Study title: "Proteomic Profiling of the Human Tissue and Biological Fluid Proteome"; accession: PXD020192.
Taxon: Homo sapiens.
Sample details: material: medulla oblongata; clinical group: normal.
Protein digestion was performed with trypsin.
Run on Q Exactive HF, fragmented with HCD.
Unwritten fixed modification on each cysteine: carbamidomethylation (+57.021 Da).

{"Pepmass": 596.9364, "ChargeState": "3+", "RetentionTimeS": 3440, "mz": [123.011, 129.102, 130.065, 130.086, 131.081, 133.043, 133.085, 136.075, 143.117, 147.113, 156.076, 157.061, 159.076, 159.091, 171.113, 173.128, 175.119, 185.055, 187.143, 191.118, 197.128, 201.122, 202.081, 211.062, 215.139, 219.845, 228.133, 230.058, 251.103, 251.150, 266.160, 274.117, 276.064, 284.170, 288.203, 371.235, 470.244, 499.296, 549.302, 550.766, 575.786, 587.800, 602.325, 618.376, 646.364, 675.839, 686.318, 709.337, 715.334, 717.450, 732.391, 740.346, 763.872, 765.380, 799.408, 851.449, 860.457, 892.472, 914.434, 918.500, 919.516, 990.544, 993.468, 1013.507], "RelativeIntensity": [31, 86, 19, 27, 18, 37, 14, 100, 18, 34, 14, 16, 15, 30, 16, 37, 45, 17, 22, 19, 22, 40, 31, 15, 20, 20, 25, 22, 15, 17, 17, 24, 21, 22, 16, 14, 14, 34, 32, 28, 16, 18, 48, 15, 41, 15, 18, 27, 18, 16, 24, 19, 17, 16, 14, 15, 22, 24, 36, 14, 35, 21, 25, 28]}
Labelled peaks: 147.113 -> y1+ +K; 284.170 -> y2+ +H; 470.244 -> y3+ +W; 686.318 -> y5+ +SE; 799.408 -> y6+ +I; 914.434 -> y7+ +D; 1013.507 -> y8+ +V; 575.786 -> y9++ +H; 675.839 -> y11++ +SL; 276.064 -> b2+ +CD; 129.102 -> y1-H2O+; 130.086 -> y1-NH3+; 266.160 -> y2-H2O+; 133.043 -> a1+; 136.075 -> imm Y; 159.091 -> imm W
Best match: CDYSLHVDISEWHK - 99%
PTMs: only the fixed ones
Bonds covered: 10 of 13
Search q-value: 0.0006
Source protein: Dihydropyrimidinase-related protein 2 (DPYSL2, Q16555)
Neutral mass: 1787.787 Da